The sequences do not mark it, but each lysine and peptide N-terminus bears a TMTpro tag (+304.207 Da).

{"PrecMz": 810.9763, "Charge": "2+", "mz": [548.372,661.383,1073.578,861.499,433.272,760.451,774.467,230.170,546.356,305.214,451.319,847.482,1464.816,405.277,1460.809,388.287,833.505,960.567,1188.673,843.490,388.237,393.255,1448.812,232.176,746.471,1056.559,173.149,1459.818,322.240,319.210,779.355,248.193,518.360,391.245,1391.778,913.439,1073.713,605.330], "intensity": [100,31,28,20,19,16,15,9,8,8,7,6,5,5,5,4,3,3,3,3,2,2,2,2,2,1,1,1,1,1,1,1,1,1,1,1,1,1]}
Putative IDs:
#1 QLDLSPDPK 99%
Formula: C60[13C]14H123N13[15N]4O22; Precursor mass error: +0.0 ppm; Bond coverage: 7 of 8; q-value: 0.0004; Protein: Collagen alpha-3(VI) chain (Col6a3, E9PWQ3); Position in protein: 2645-2653; Neutral mass: 1619.938 Da; Residues the ladder does not order: P6-D7
Peak assignments:
- 451.319: y1+
- 548.372: y2+
- 760.451: y4+
- 847.482: y5+
- 960.567: y6+
- 1188.673: y8+
- 433.272: b1+
- 546.356: b2+
- 661.383: b3+
- 774.467: b4+
- 861.499: b5+
- 1073.578: b7+
- 843.490: b5-H2O+
- 1056.559: b7-NH3+
- 405.277: a1+
- 518.360: a2+
- 746.471: a4+
- 833.505: a5+
- 305.214: whole tag

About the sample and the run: Sample organism: Mus musculus. Sample details: strain: C57BL/6J; genotype: wild type; mixed in run: ages 6, 15, 24 and 30 months. Protein digestion was performed with trypsin. What were the spectra measured on? Orbitrap Fusion Lumos.